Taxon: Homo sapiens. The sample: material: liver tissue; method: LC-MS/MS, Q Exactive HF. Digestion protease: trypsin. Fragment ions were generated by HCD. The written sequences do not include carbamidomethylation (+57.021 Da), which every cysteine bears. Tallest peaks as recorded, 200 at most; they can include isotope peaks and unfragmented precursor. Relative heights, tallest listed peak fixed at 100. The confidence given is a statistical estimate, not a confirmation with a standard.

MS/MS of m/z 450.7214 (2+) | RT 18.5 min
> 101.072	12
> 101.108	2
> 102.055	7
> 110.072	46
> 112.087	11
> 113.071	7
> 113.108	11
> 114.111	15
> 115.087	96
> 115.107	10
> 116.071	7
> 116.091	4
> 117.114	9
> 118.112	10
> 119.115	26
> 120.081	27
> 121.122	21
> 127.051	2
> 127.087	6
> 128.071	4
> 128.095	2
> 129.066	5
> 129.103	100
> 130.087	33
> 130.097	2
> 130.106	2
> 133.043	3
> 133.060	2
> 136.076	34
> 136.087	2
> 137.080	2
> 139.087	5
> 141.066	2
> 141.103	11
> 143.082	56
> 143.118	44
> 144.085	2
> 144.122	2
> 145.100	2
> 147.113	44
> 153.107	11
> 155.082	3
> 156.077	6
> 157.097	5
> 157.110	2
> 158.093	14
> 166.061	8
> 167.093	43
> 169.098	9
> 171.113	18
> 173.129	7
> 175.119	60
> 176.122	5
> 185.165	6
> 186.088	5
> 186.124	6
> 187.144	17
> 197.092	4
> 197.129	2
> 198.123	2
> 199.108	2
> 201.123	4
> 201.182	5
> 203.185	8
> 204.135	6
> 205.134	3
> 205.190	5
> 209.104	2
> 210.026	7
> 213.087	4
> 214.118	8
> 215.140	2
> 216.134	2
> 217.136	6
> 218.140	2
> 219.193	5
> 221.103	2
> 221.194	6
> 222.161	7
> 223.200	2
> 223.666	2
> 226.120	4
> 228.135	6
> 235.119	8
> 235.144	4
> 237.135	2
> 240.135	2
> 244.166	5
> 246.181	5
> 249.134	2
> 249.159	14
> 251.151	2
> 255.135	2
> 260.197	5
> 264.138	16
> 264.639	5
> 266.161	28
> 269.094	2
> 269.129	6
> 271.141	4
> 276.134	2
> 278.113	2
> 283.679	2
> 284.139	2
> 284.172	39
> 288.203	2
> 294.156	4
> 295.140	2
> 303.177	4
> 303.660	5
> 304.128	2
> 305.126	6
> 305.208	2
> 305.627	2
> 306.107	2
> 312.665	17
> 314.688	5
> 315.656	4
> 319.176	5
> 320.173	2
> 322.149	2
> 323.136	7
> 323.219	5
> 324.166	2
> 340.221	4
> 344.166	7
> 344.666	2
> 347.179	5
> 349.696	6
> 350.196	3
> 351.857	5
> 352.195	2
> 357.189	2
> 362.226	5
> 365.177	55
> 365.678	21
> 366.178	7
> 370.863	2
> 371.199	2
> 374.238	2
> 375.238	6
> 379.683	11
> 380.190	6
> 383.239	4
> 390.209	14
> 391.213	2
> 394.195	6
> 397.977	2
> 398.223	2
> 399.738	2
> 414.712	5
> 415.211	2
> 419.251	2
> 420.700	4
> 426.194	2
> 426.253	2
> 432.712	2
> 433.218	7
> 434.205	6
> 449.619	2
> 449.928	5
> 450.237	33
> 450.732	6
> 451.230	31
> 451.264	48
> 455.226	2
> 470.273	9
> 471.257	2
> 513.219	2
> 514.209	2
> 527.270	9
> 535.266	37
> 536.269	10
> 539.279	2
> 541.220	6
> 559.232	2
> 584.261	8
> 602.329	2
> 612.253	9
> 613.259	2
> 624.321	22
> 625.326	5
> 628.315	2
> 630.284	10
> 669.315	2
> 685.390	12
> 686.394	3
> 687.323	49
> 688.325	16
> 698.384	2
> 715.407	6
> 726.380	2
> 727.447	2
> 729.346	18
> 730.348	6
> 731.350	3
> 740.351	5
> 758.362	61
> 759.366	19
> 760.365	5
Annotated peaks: 101.108 = Imm-K, 110.072 = Imm-H, 115.087 = a(1), 116.091 = a(1)+i, 129.103 = y(1)-H2O, 130.087 = y(1)-NH3, 130.106 = y(1)-H2O+i, 133.043 = Imm-C(cam), 143.082 = b(1), 144.085 = b(1)+i, 147.113 = y(1), 186.124 = a(2), 214.118 = b(2), 266.161 = y(2)-H2O, 271.141 = b(3), 284.172 = y(2), 315.656 = y(5)²⁺, 324.166 = internal-SVH, 344.166 = y(6)²⁺, 344.666 = y(6)²⁺+i, 379.683 = y(7)²⁺, 383.239 = y(3), 470.273 = y(4), 669.315 = y(6)-H2O, 687.323 = y(6), 688.325 = y(6)+i, 740.351 = y(7)-H2O, 758.362 = y(7), 759.366 = y(7)+i, 760.365 = y(7)+2i
Likeliest peptide: [+43.0058]-VAGCSVHK (99%)
Chemical formula: C36H61N13O12S
Monoisotopic mass: 899.4283 Da
Precursor mass error: -0.1 ppm
Explained intensity: 34%
From protein: RNA-binding protein Raly (RALY, Q9UKM9)
Taxon: Homo sapiens
Measured neutral mass: 899.428 Da
Order taken from the database: none